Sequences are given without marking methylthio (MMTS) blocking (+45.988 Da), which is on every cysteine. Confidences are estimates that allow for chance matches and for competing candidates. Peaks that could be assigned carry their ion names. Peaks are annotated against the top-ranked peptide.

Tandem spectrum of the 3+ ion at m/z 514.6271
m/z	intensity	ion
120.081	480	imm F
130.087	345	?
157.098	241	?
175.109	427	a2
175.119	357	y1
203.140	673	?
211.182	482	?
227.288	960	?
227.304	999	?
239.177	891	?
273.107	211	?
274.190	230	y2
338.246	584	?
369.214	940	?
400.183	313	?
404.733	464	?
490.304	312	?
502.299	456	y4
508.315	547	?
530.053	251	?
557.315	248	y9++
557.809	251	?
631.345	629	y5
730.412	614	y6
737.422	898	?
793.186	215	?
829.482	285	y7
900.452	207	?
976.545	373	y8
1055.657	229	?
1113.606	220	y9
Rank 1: TTLLHFVVEEVVR (high, 99%)
PTMs: none

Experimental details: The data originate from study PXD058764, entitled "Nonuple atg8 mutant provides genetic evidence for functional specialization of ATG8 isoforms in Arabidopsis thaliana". The sample derives from Arabidopsis thaliana. Proteins were subjected to digestion with trypsin. Setup: Orbitrap Exploris 480, HCD.